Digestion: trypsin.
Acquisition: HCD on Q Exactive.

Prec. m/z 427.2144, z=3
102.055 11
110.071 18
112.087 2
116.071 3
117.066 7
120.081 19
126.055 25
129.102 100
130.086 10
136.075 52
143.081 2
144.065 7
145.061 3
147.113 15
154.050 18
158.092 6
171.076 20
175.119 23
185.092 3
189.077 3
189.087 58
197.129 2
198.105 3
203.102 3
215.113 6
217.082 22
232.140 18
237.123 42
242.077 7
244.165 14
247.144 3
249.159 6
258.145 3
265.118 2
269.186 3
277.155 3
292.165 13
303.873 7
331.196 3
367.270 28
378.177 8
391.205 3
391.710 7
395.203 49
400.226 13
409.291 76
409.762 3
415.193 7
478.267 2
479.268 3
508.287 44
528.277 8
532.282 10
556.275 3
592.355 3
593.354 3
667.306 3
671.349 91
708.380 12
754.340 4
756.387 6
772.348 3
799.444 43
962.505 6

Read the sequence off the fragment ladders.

Precursor m/z = 427.2144, charge = 3+, neutral mass = 1278.621 Da.

y ladder (C-terminus first), start = water + proton (19.018):
y1 175.119: +156.101 = R
y2 232.140: +57.021 = G
y3 395.203: +163.063 = Y
y4 508.287: +113.084 = L/I
y5 671.349: +163.062 = Y
y6 799.444: +128.095 = K
y7 962.505: +163.061 = Y
MH+ exceeds the last y ion by 317.12, corresponding to tentatively M + W, order unknown

With a proton (1.007) as the starting point, the b ladder from the N-terminus reads:
b2 217.082: +216.075 = tentatively D + T, or E + S, order unknown
b ion 772.348: +555.266 = a stretch of undetermined residues

Between the cleavages of b 217.082 and y 962.505, by the precursor mass: 101.05 = T

Putting the steps together: <gap 216.075>TYKYLYGR. This is not a full sequence. L stands for leucine or isoleucine, which have the same mass.

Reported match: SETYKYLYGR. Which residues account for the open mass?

- SE: calculated 216.075, observed 216.075
The peptide's calculated mass is 1278.624 Da.

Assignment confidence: 0.99
Assignments: 102.06: immonium E; 112.09: immonium R-NH3; 136.08: immonium Y; 158.09: y1-NH3; 175.12: y1; 189.09: a2; 198.11: y3++; 215.11: y2-NH3; 217.08: b2; 232.14: y2; 237.12: int TY-CO; 249.16: int YL-CO; 265.12: int TY; 277.16: int YL; 292.17: int YK; 378.18: y3-NH3; 391.71: y6-NH3++; 395.20: y3; 400.23: y6++; 508.29: y4; 532.28: y8++; 556.28: int TYKY; 671.35: y5; 754.34: b6-H2O; 772.35: b6; 799.44: y6; 962.51: y7